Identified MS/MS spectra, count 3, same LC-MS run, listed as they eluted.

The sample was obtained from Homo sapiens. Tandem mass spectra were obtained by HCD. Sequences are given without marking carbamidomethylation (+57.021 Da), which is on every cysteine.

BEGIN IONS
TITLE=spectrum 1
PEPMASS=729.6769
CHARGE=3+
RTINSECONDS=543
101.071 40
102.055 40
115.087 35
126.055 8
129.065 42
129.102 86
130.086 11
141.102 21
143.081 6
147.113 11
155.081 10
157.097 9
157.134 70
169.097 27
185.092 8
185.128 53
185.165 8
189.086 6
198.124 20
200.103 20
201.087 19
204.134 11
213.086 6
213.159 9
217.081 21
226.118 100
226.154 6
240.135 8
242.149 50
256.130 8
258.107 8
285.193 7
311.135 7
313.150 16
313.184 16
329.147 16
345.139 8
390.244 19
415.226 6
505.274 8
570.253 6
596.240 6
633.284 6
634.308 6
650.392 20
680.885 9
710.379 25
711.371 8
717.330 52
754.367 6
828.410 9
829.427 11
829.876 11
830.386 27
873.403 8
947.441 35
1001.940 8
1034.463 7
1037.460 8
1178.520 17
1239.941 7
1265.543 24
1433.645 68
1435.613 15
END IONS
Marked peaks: y1 = 147.113; y3 = 390.244; y4 = 505.274; y5 = 634.308; y8 = 947.441; y9 = 1034.463; y11 = 1178.520; y12 = 1265.543; y12(2+) = 633.284; y14 = 1433.645; y14(2+) = 717.330; y16(2+) = 829.876; y17(2+) = 873.403; y20(2+) = 1001.940; y21(2+) = 1037.460; b2 = 185.128; b3 = 242.149; b4 = 313.184; b8 = 754.367; y1-H2O = 129.102; y1-NH3 = 130.086; a2 = 157.134; a4 = 285.193; int AGA = 200.103; int PAS = 256.130; int GAE = 258.107; int SPQ = 313.150; int AGAE = 329.147; int GAES = 345.139; immonium Q = 101.071; immonium E = 102.055
Candidate: IAGAESPQPASGSSPSEEDRSK
Confidence in the match: 99%
Mods: none | Elemental formula: C88H143N27O38 | Calculated monoisotopic mass: 2186.0087 Da | Share of listed intensity explained: 58% | Backbone bonds with an ion: 15 of 21 | From protein: Protein kinase C epsilon type (PRKCE, Q02156) | Protein positions: 324-345 | Species: Homo sapiens

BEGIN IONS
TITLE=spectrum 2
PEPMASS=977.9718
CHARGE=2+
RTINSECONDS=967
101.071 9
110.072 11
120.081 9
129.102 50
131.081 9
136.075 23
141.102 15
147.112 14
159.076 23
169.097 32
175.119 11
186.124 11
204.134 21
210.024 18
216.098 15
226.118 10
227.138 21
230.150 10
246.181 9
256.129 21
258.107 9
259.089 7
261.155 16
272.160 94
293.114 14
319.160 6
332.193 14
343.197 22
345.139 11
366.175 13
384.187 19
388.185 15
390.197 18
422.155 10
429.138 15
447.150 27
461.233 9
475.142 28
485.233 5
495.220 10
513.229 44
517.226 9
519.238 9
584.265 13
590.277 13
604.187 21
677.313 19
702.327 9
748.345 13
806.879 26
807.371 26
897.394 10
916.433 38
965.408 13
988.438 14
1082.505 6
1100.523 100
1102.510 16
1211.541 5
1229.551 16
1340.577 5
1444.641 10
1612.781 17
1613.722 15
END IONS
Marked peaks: y1 = 147.112; y2 = 204.134; y3 = 319.160; y4 = 390.197; y5 = 519.238; y6 = 590.277; y7 = 677.313; y8 = 748.345; y10 = 916.433; y12 = 1100.523; y13 = 1229.551; y15 = 1444.641; y17(2+) = 806.879; b2 = 159.076; b3 = 272.160; b4 = 343.197; y1-H2O = 129.102; y2-H2O = 186.124; y12-H2O = 1082.505; y13-H2O = 1211.541; a2 = 131.081; int PAS = 256.129; int SQE = 345.139; int PASQ = 384.187; int PASQE = 513.229; immonium Q = 101.071
Candidate: SALAPASQEPSPAASAEADGK
Confidence in the match: 99%
Mods: none | Elemental formula: C81H131N23O33 | Calculated monoisotopic mass: 1953.9280 Da | Share of listed intensity explained: 53% | Backbone bonds with an ion: 15 of 20 | From protein: Dynamin-1-like protein (DNM1L, O00429) | Protein positions: 538-558 | Species: Homo sapiens

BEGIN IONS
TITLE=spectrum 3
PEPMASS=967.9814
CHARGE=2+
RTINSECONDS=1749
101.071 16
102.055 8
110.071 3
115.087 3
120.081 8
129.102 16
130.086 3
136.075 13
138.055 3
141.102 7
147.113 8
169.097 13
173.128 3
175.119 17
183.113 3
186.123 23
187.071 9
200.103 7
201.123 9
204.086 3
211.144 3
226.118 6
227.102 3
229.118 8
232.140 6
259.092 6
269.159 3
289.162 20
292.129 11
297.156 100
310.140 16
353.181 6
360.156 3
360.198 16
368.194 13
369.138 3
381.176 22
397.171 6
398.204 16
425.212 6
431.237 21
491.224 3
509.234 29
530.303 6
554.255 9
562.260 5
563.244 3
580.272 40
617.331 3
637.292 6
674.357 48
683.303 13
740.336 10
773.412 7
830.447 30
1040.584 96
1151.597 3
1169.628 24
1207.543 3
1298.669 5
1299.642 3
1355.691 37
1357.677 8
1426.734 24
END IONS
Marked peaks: y1 = 175.119; y2 = 232.140; y3 = 289.162; y4 = 360.198; y5 = 431.237; y6 = 530.303; y7 = 617.331; y8 = 674.357; y10 = 830.447; y12 = 1040.584; y13 = 1169.628; y14 = 1298.669; y15 = 1355.691; y16 = 1426.734; b3 = 310.140; b4 = 381.176; b5 = 509.234; b6 = 580.272; b7 = 637.292; b3-H2O = 292.129; b5-H2O = 491.224; b6-H2O = 562.260; b6-NH3 = 563.244; a4 = 353.181; int PA-CO = 141.102; int PA = 169.097; int GE = 187.071; int AQ = 200.103; int PL = 211.144; int EP = 227.102; int EE = 259.092; int PAQ = 297.156; int PAQA = 368.194; int TPAQ = 398.204; int PAQAG = 425.212; int PAQAGE = 554.255; immonium Q = 101.071; immonium E = 102.055
Candidate: [Gln->pyro-Glu]-QTPAQAGEEPLGVGSVAAGGR
Confidence in the match: 99%
Mods: cyclisation to pyroglutamate on the N-terminus | Elemental formula: C81H131N25O30 | Calculated monoisotopic mass: 1933.9494 Da | Share of listed intensity explained: 80% | Backbone bonds with an ion: 16 of 20 | From protein: Histidine--tRNA ligase, cytoplasmic (HARS1, P12081) | Protein positions: 342-362 | Species: Homo sapiens